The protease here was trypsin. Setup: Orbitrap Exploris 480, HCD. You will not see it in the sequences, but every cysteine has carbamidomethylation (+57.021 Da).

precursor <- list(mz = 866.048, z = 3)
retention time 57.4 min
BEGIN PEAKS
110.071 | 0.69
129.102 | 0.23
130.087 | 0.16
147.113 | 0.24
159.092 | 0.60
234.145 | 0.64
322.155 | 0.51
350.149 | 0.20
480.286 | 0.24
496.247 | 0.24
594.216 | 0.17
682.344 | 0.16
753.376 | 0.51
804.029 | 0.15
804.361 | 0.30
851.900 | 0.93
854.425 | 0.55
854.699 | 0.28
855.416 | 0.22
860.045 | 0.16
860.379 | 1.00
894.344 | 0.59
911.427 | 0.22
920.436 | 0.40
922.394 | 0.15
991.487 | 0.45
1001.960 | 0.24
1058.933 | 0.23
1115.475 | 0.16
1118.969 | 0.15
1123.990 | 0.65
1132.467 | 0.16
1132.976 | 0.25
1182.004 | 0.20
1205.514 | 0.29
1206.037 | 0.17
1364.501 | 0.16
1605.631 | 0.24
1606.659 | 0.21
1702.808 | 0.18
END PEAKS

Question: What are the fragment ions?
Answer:
- 147.11: y1 +K
- 234.15: y2 +S
- 480.29: y4 +FV
- 682.34: y6 +SD
- 753.38: y7 +A
- 854.43: y8 +T
- 991.49: y9 +H
- 496.25: y9++
- 1702.81: y15
- 851.90: y15++
- 920.44: y16++ +H
- 1001.96: y17++ +Y
- 1123.99: y19++ +DE
- 1205.51: y20++ +Y
- 350.15: b2 +WY
- 594.22: b4 +DE
- 894.34: b6 +YH
- 1364.50: b10
- 1605.63: b12 +LQ
- 922.39: b14++ +HT
- 1058.93: b17++ +ASD
- 1132.47: b18++ +F
- 1182.00: b19++ +V
- 129.10: y1-H2O
- 130.09: y1-NH3
- 911.43: y16-H2O++
- 1115.48: y19-NH3++
- 322.16: a2
- 860.05: parent-H2O+++
- 860.38: parent-NH3+++
- 110.07: imm H
- 159.09: imm W
- 1132.98: b18++ M+1

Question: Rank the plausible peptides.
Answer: WYDEYHPEEDLQHTASDFVSK
Conf.: 99%